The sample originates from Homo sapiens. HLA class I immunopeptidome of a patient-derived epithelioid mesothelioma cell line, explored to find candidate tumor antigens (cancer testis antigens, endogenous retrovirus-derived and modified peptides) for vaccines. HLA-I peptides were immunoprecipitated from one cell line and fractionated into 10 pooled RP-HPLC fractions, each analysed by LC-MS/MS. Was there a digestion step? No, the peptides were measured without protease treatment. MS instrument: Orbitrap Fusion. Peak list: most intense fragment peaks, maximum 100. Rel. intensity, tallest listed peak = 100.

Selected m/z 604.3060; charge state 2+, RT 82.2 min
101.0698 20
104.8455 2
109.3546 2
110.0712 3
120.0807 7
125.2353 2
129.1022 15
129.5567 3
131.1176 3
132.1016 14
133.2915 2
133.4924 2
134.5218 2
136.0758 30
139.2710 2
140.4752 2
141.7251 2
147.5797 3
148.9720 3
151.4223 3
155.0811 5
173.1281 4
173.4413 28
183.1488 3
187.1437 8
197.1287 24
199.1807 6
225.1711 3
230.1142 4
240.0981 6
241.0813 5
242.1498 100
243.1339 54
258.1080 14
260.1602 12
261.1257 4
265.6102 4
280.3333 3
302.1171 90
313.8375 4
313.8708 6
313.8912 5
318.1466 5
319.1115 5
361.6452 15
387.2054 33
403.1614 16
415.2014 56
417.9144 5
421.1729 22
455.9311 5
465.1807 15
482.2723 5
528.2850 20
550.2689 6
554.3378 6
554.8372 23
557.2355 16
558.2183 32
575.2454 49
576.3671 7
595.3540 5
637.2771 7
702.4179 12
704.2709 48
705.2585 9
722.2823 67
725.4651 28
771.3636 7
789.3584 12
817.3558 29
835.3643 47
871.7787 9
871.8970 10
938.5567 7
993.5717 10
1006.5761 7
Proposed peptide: QEYPGM(ox)ILQI (99%)
Modifications: oxidation on M6; Chemical formula: C54H86N12O17S; Calculated mass: 1206.5955 Da; Mass error: +1.6 ppm; Matched intensity: 68%; Cleavages seen: 7 of 9; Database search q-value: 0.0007; Protein's organism: Homo sapiens; Order taken from the database: Q1-E2, P4-G5
Assignments: 101.07 is a1; 132.10 is y1; 136.08 is imm Y; 155.08 is int. PG; 230.11 is a2; 240.10 is b2-H2O; 241.08 is b2-NH3; 242.15 is y2-H2O; 243.13 is y2-NH3; 258.11 is b2; 260.16 is y2; 261.13 is int. M(ox)I; 302.12 is int. PGM(ox); 318.15 is int. YPG; 403.16 is b3-H2O; 415.20 is int. PGM(ox)I; 421.17 is b3; 465.18 is int. YPGM(ox); 528.29 is int. PGM(ox)IL; 557.24 is b5-H2O; 558.22 is b5-NH3; 575.25 is b5; 704.27 is b6-H2O; 705.26 is b6-NH3; 722.28 is b6; 771.36 is b7-CH4SO; 817.36 is b7-H2O; 835.36 is b7